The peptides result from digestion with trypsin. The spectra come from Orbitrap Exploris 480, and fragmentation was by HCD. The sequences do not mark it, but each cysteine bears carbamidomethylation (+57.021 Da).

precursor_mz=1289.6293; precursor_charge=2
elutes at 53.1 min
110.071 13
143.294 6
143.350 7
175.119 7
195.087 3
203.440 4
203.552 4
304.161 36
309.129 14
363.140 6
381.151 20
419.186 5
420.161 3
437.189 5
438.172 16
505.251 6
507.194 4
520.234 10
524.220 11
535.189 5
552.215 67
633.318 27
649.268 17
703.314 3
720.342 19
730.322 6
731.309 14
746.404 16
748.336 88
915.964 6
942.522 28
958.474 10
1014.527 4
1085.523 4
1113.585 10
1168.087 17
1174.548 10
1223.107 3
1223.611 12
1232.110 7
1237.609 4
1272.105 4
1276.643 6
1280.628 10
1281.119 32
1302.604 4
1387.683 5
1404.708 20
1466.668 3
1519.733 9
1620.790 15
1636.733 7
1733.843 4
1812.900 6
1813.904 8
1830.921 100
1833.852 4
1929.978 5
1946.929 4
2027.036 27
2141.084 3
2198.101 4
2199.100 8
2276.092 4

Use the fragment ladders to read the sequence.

The neutral mass of the precursor (m/z 1289.6293, 2+) is 2577.244 Da.

y series from the C-terminal end, starting value H2O + H+ (19.018):
y1 175.119: +156.101 = R
y2 304.161: +129.042 = E
y3 419.186: +115.025 = D
y4 520.234: +101.048 = T
y5 633.318: +113.084 = L/I
y6 746.404: +113.086 = L/I
y8 942.522: +196.118 = a gap that may be P + V (this step gives no order)
y10 1113.585: +171.063 = a gap that may be G + N (this step gives no order)
y11 1276.643: +163.058 = Y
y12 1404.708: +128.065 = Q
y13 1519.733: +115.025 = D
y14 1620.790: +101.057 = T
y16 1830.921: +210.131 = a gap that may be L/I + P (this step gives no order)
y17 1929.978: +99.057 = V
y18 2027.036: +97.058 = P
y19 2141.084: +114.048 = N
y20 2198.101: +57.017 = G
Last y ion to whole peptide (MH+): 380.15 = an unresolved gap

b fragments, read from the N-terminus, starting with one proton (1.007):
b? 381.151: +380.144 = an unresolved gap
b? 438.172: +57.021 = G
b? 552.215: +114.043 = N
b? 649.268: +97.053 = P
b? 748.336: +99.068 = V
b? 958.474: +210.138 = a gap that may be L/I + P (this step gives no order)
b? 1174.548: +216.074 = a gap that may be D + T, or E + S (this step gives no order)
b? 1302.604: +128.056 = Q
b? 1636.733: +334.129 = an unresolved gap

These singly charged ions give only part of the sequence: [380.144]GNPV[210.138]TDQY[171.063][196.118]LLTDER. Each L may be isoleucine.

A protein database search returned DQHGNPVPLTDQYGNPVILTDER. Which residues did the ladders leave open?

380.144: DQH, 380.144 by calculation
210.138: PL, 210.137 by calculation
171.063: GN, 171.064 by calculation
196.118: PV, 196.121 by calculation
Total: 2577.246 Da calculated, 2577.244 Da from the precursor.

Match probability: 99%
Assignments: 175.12 = y(1)+ +R | 304.16 = y(2)+ +E | 419.19 = y(3)+ +D | 520.23 = y(4)+ +T | 633.32 = y(5)+ +L | 746.40 = y(6)+ +I | 942.52 = y(8)+ +PV | 1113.59 = y(10)+ +GN | 1276.64 = y(11)+ +Y | 1404.71 = y(12)+ +Q | 1519.73 = y(13)+ +D | 1620.79 = y(14)+ +T | 1830.92 = y(16)+ +PL | 915.96 = y(16)++ | 1929.98 = y(17)+ +V | 2027.04 = y(18)+ +P | 2141.08 = y(19)+ +N | 2198.10 = y(20)+ +G | 1168.09 = y(21)++ +H | 1232.11 = y(22)++ +Q | 381.15 = b(3)+ +DQH | 438.17 = b(4)+ +G | 552.22 = b(5)+ +N | 649.27 = b(6)+ +P | 748.34 = b(7)+ +V | 958.47 = b(9)+ +PL | 1174.55 = b(11)+ +TD | 1302.60 = b(12)+ +Q | 1636.73 = b(15)+ +YGN | 1387.68 = y(12)-NH3+ | 1812.90 = y(16)-H2O+ | 1813.90 = y(16)-NH3+ | 1223.11 = y(22)-H2O++ | 1223.61 = y(22)-NH3++ | 363.14 = b(3)-H2O+ | 420.16 = b(4)-H2O+ | 535.19 = b(5)-NH3+ | 730.32 = b(7)-H2O+ | 731.31 = b(7)-NH3+ | 524.22 = a(5)+ | 720.34 = a(7)+ | 1280.63 = prec-H2O++ | 1281.12 = prec-NH3++ | 195.09 = HG internal | 309.13 = HGN internal | 437.19 = QHGN internal | 110.07 = Imm-H | 2199.10 = y(20)+ 13C